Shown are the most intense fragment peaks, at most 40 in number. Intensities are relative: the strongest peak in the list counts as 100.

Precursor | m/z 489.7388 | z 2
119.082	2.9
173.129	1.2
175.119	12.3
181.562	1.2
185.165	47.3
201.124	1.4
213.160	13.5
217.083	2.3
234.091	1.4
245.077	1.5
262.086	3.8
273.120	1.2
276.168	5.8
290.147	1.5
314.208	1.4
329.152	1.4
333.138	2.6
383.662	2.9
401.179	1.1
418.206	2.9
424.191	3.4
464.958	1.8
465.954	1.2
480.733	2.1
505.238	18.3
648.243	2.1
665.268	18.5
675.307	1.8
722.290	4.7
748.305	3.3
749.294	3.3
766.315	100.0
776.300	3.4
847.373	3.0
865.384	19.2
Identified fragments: 175.119: y1 +R | 290.147: y2 +D | 418.206: y3 +Q | 505.238: y4 +S | 665.268: y5 +C[+57.0215] | 333.138: y5(2+) | 766.315: y6 +T | 383.662: y6(2+) | 865.384: y7 +V | 213.160: b2 +IV | 314.208: b3 +T | 273.120: y2-NH3 | 401.179: y3-NH3 | 648.243: y5-NH3 | 748.305: y6-H2O | 749.294: y6-NH3 | 847.373: y7-H2O | 424.191: y7-H2O(2+) | 185.165: a2 | 480.733: precursor-H2O(2+) | 173.129: internal VT-CO | 201.124: internal VT | 234.091: internal TC[+57.0215]-CO | 262.086: internal TC[+57.0215]
Sequence: IVTC[+57.0215]SQDR, 0.99
Mods: carbamidomethylation on C4
Chemical formula: C38H67N13O15S
Precursor mass error: +3.1 ppm
Share of listed intensity explained: 91%
Cleavages seen: 7 of 7
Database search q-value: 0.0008
Protein: Actin-related protein 2/3 complex subunit 1 (ARC40, P38328)
Measured neutral mass: 977.463 Da

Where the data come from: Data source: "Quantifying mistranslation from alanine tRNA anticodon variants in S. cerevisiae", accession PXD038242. Taxonomy: Saccharomyces cerevisiae. Experimental condition: material: cells; medium: medium lacking leucine and uracil. Protein cleavage by trypsin. Instrument and fragmentation method: Orbitrap Eclipse, HCD.